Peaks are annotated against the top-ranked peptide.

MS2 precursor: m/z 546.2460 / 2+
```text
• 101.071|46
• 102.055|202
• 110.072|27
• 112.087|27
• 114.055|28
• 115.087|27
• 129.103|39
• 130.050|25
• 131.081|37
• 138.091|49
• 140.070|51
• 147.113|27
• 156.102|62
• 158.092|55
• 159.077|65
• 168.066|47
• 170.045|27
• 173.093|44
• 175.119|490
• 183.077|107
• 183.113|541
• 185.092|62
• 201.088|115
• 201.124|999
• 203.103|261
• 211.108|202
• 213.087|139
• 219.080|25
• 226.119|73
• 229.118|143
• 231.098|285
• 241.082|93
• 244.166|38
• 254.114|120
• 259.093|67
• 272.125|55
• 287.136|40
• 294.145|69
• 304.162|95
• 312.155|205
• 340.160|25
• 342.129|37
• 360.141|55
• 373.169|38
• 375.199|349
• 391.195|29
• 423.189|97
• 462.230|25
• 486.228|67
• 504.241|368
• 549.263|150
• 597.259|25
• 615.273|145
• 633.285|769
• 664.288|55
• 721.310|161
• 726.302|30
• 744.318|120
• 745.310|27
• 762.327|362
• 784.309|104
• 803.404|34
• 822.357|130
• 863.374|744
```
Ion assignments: 175.119 -> y1 | 304.162 -> y2 | 375.199 -> y3 | 504.241 -> y4 | 633.285 -> y5 | 762.327 -> y6 | 863.374 -> y7 | 229.118 -> b2 | 158.092 -> y1-17 | 287.136 -> y2-17 | 486.228 -> y4-18 | 615.273 -> y5-18 | 744.318 -> y6-18 | 423.189 -> y7-18(2+) | 211.108 -> b2-18 | 312.155 -> b3-18 | 102.055 -> a1 | 201.124 -> a2 | 173.093 -> internal EA-28 | 183.077 -> internal EA-18 | 201.088 -> internal EA | 203.103 -> internal TE-28 | 213.087 -> internal TE-18 | 231.098 -> internal TE | 241.082 -> internal EE-18 | 259.093 -> internal EE | 342.129 -> internal TEE-18 | 360.141 -> internal TEE | 112.087 -> Imm-R-17
Sequence: EVTEEEAER [99%]
Mods: none
Molecular formula: C43H70N12O21
Intensity explained: 74%
Cleavages seen: 7 of 8
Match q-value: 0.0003
Protein match: Centrosomal protein of 131 kDa (CEP131, Q9UPN4)
Protein positions: 255-263
Stretches of unproven order: E1-V2

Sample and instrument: Organism of origin: Homo sapiens. Sample details: strain: HCT116 RAD21-mAID-mClover OsTIR1; material: chromatin-bound protein immunoprecipitate. Protein cleavage by trypsin. Instrument = Q Exactive. Charge deconvolution was applied to those fragments whose charge was readable.